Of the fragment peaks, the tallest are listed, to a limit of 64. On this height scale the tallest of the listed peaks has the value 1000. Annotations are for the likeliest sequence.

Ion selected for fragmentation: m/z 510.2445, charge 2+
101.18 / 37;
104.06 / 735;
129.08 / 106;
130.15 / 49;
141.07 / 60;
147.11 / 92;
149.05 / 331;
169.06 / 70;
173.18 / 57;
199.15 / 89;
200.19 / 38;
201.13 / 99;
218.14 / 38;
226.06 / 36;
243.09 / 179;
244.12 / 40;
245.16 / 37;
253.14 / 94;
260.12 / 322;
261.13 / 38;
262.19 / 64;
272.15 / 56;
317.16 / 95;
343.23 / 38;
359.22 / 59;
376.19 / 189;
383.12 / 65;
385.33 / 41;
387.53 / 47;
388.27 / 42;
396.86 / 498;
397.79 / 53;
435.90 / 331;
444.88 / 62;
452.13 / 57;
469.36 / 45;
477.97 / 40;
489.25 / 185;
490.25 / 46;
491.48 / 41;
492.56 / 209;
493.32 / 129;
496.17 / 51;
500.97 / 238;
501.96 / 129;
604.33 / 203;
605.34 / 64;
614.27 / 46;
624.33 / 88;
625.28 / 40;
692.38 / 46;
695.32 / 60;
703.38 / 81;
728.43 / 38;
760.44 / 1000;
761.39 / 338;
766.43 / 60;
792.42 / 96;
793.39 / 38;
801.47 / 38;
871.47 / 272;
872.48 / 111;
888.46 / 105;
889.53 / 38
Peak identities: [(129.08, "y(1)-H2O+"), (147.11, "y(1)+"), (243.09, "b(2)-NH3+"), (260.12, "b(2)+"), (262.19, "y(2)+"), (317.16, "b(3)+"), (359.22, "y(3)-NH3+"), (376.19, "y(3)+"), (435.90, "y(8)-H2O++"), (444.88, "y(8)++"), (489.25, "y(4)+"), (490.25, "y(4)+ isotope"), (604.33, "y(5)+"), (605.34, "y(5)+ isotope"), (703.38, "y(6)+"), (760.44, "y(7)+"), (761.39, "y(7)+ isotope"), (871.47, "y(8)-NH3+"), (872.48, "y(8)-NH3+ isotope"), (888.46, "y(8)+"), (889.53, "y(8)+ isotope")]
Proposed sequence: MQGVDINDK
ID confidence: very high
Runners-up: none found
PTMs: none; Molecular formula: C41H70N12O16S; Theoretical neutral mass: 1018.4753 Da; Share of listed intensity explained: 49%; Cleavages seen: 8 of 8; Protein's organism: Ruminiclostridium cellulolyticum; Residues the ladder does not order: none

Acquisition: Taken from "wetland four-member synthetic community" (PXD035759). Conditions of this sample: organism: Ruminiclostridium cellulolyticum + Desulfovibrio vulgaris + Methanospirillum hungatei + Methanosaeta concilii; strain: H10 + Hildenborough + JF-1 + GP6; material: cells (quad-culture cell pellet); medium: modified VM medium with 10 g/L cellulose. Cleavage enzyme: trypsin. Mass spectrometer: LTQ Orbitrap Elite. Fragmentation method: HCD. MS2 resolution: low (0.5 m/z tolerance).